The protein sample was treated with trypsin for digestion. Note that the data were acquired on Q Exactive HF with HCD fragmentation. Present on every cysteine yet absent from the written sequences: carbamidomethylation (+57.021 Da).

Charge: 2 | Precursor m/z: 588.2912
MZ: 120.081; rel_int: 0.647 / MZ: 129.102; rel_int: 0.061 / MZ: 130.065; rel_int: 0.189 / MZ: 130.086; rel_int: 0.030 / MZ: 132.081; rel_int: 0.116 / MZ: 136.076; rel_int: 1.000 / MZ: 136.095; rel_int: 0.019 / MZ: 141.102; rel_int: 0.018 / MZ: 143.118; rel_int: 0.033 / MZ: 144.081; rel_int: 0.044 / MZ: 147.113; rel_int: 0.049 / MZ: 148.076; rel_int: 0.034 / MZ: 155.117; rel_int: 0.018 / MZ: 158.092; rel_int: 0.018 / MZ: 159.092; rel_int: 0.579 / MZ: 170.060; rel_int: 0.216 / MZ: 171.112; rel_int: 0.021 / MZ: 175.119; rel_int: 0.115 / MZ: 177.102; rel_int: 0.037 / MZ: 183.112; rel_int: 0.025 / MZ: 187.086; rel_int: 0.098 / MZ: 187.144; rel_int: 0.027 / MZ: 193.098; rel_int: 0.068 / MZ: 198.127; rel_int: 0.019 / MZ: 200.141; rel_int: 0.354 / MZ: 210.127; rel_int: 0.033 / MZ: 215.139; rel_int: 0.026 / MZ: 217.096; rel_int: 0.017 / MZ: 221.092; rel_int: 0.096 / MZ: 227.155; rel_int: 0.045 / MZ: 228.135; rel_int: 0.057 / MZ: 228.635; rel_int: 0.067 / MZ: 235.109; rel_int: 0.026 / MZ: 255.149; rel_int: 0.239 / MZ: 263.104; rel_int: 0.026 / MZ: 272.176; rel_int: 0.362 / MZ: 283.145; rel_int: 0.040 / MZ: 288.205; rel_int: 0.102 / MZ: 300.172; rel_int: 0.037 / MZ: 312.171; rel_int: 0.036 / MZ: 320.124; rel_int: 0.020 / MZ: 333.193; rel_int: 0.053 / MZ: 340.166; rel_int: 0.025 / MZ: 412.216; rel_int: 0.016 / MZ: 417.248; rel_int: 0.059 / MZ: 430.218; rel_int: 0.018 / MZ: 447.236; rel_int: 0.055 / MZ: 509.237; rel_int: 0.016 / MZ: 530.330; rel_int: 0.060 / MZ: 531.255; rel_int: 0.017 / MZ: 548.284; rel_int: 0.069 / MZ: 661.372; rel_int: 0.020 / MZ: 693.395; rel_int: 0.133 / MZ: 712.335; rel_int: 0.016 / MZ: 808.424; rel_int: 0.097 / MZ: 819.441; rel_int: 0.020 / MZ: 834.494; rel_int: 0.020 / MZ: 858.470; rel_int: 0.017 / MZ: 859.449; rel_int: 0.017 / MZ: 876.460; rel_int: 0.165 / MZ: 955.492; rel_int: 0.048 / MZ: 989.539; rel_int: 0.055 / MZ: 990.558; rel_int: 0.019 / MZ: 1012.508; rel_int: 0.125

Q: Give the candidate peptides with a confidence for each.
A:
1. YGFDYIEIR (confidence 99%)

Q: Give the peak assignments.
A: 175.119 y1; 288.205 y2; 417.248 y3; 530.330 y4; 693.395 y5; 808.424 y6; 955.492 y7; 1012.508 y8; 221.092 b2; 158.092 y1-NH3; 193.098 a2; 340.166 a3; 235.109 internal FD-CO; 263.104 internal FD; 320.124 internal GFD; 120.081 imm(F); 136.076 imm(Y)

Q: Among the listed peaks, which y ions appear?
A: y1, y2, y3, y4, y5, y6, y7 and y8.